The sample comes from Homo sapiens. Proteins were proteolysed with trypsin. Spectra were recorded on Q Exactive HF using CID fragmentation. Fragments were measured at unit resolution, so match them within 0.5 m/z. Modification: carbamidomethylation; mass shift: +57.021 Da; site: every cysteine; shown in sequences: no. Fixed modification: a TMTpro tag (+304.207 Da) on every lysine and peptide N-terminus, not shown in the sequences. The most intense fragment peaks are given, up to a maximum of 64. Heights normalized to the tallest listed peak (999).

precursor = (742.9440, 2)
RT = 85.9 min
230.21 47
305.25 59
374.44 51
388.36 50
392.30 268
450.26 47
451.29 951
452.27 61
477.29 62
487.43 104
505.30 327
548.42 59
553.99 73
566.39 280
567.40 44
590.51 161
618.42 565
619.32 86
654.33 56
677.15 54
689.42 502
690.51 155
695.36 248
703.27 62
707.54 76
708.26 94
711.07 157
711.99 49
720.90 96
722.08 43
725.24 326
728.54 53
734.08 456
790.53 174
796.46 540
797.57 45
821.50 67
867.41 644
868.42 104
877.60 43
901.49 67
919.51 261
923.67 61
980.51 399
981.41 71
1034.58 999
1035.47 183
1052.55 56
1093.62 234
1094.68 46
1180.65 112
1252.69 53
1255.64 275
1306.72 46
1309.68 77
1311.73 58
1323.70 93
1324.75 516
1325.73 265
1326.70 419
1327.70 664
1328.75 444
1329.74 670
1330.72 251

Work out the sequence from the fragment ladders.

Since the precursor at m/z 742.9440 has charge 2+, its neutral mass is 1483.873 Da.

Series: y; read from: C-terminus; start: water plus a proton (19.018):
y1 451.29: +432.27 = K(+304.21)
y2 566.39: +115.10 = D
y3 695.36: +128.97 = E
y4 796.46: +101.10 = T
y5 867.41: +70.95 = A
y6 980.51: +113.10 = L/I
y7 1093.62: +113.11 = L/I
What remains between the final y ion and the whole peptide (MH+)? 391.26 = S with the terminal +304.21

b ions in order from the N-terminus, measured from a proton (1.007):
b1 392.30: +391.29 = S with the terminal +304.21
b2 505.30: +113.00 = L/I
b3 618.42: +113.12 = L/I
b4 689.42: +71.00 = A
b5 790.53: +101.11 = T
b6 919.51: +128.98 = E
b7 1034.58: +115.07 = D
MH+ - H2O - last b ion: 432.29 = K(+304.21)

Assigned peptide SLLATEDK, theoretical mass 1483.874 Da. The steps do not tell L from I, so the letters chosen there are not shown by the ladders.

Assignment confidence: secure, 99%
Peak labels:
m/z 1034.58: b7
m/z 451.29: y1
m/z 867.41: y5
m/z 618.42: b3
m/z 796.46: y4
m/z 689.42: b4
m/z 734.08: p-H2O^2
m/z 980.51: y6
m/z 505.30: b2
m/z 566.39: y2
m/z 392.30: b1
m/z 919.51: b6
m/z 695.36: y3
m/z 1093.62: y7
m/z 1035.47: b7 13C
m/z 790.53: b5
m/z 590.51: a3
m/z 690.51: b4 13C
m/z 868.42: y5 13C
m/z 487.43: b2-H2O
m/z 619.32: b3 13C
m/z 981.41: y6 13C
m/z 901.49: b6-H2O
m/z 477.29: a2
m/z 452.27: y1 13C
m/z 548.42: y2-H2O
m/z 1094.68: y7 13C
m/z 797.57: y4 13C
m/z 567.40: y2 13C